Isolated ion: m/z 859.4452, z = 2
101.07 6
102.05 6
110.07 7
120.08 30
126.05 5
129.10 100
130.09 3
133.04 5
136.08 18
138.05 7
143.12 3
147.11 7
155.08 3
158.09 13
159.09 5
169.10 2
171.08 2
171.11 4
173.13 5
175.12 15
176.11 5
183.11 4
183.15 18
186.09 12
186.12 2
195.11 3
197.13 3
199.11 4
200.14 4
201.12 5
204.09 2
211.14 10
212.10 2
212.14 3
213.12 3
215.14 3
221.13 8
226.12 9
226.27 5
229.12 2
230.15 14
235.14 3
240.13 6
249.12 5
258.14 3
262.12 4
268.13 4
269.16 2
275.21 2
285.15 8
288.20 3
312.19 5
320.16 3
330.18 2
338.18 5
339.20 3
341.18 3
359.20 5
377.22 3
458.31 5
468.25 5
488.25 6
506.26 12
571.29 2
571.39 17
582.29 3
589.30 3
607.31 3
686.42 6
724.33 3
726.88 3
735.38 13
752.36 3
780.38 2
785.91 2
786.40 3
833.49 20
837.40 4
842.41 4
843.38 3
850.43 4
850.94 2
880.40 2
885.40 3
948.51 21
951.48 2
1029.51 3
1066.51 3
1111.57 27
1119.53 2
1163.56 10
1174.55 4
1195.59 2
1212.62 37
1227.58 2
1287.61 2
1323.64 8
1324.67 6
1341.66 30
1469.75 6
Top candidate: FTKETYDFDIAVLR
Estimated confidence: very strong
Alternatives: none
PTMs: none; Bonds covered: 12 of 13; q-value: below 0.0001; Organism: Homo sapiens; Precursor neutral mass: 1716.876 Da; Order not shown by the fragments: A11-V12
Peak labels:
175.12,y1
288.20,y2
458.31,y4
571.39,y5
686.42,y6
833.49,y7
948.51,y8
1111.57,y9
1212.62,y10
1341.66,y11
1469.75,y12
735.38,y12++
785.91,y13++
249.12,b2
377.22,b3
506.26,b4
607.31,b5
885.40,b7
158.09,y1-NH3
1195.59,y10-NH3
1323.64,y11-H2O
726.88,y12-NH3++
488.25,b4-H2O
589.30,b5-H2O
752.36,b6-H2O
221.13,a2
850.43,prec-H2O++
143.12,internal-AV-CO
171.11,internal-AV
201.12,internal-DI-CO
212.14,internal-TK-H2O
229.12,internal-DI
230.15,internal-TK
240.13,internal-KE-H2O
258.14,internal-KE
102.05,immonium E
120.08,immonium F
136.08,immonium Y

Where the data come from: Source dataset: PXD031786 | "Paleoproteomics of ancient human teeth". The analysed material came from Homo sapiens. Proteins briefly migrated on SDS-PAGE, excised as a single band, cysteines alkylated, trypsin digested; label-free shotgun LC-MS/MS on an Orbitrap Exploris 480. Sample details: material: ancient tooth. Cleaved with trypsin. The peptides were measured on Orbitrap Exploris 480.